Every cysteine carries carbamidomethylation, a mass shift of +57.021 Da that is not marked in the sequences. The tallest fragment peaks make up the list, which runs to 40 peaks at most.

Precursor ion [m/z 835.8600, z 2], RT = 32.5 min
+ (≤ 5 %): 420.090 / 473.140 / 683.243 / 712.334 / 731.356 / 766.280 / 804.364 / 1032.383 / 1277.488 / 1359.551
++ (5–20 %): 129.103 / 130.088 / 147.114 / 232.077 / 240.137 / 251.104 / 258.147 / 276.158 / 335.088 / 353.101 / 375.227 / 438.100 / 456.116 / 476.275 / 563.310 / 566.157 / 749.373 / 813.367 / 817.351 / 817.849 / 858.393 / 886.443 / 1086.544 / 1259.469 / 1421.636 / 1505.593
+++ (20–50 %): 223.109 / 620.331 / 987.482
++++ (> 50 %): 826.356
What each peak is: [(147.114, "y(1)"), (276.158, "y(2)"), (375.227, "y(3)"), (476.275, "y(4)"), (563.310, "y(5)"), (620.331, "y(6)"), (749.373, "y(7)"), (886.443, "y(8)"), (251.104, "b(2)"), (129.103, "y(1)-18"), (130.088, "y(1)-17"), (258.147, "y(2)-18"), (731.356, "y(7)-18"), (223.109, "a(2)")]
Possible sequences:
#1 YSCQVM(+15.99)HEGSTVEK 90%
Modified residues: oxidation on M6
Formula: C68H107N19O26S2
Calculated monoisotopic mass: 1669.7076 Da
Organism: Homo sapiens
Residues whose order the peaks leave open: Y1-S2, C3-M6

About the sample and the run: The sample analysed here came from Homo sapiens. Fragmentation mode: HCD.